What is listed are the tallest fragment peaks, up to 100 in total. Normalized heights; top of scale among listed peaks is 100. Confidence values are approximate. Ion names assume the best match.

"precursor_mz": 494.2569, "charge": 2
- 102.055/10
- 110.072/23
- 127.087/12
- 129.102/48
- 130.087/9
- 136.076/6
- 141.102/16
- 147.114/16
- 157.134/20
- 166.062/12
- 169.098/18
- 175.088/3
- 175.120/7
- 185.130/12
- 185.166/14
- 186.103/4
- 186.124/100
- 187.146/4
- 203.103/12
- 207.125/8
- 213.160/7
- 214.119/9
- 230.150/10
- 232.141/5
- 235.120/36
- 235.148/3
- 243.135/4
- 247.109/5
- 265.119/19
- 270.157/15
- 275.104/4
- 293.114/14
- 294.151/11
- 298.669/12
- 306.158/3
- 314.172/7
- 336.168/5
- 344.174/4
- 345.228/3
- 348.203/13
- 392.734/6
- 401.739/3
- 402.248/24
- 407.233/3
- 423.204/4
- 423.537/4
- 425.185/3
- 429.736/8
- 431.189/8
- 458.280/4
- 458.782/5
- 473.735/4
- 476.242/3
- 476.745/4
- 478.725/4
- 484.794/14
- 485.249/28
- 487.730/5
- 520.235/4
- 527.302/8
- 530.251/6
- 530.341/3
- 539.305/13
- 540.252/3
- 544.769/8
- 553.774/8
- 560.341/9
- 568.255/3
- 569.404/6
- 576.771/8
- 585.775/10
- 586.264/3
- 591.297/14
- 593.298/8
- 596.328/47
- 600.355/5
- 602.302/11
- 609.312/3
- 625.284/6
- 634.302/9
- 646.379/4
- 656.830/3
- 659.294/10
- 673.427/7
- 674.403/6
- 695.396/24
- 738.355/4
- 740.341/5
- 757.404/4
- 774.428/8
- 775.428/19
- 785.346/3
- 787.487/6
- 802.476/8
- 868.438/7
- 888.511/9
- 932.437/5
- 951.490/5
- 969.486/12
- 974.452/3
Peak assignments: 102.055 a1, 110.072 imm(H), 136.076 imm(Y), 175.120 y1, 232.141 y2, 265.119 a2, 270.157 y5++, 275.104 b2-H2O, 293.114 b2, 298.669 y6++, 345.228 y3, 348.203 y7++, 402.248 y4, 429.736 y8++, 431.189 b4-H2O, 485.249 precursor-H2O++, 539.305 y5, 568.255 b5-H2O, 586.264 b5, 596.328 y6, 625.284 b6-H2O, 695.396 y7, 738.355 b7-H2O
Candidates:
1. EYVGHGIGR, secure, 99%
Mods: none | Mass error: +5.9 ppm | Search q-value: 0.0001 | Measured neutral mass: 986.499 Da

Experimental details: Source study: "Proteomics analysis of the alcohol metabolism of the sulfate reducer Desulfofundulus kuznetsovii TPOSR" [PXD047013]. The analysed material came from Desulfofundulus sp. TPOSR. Digestion enzyme: trypsin. Peptides were fragmented with HCD and the spectra were recorded on Orbitrap Exploris 480.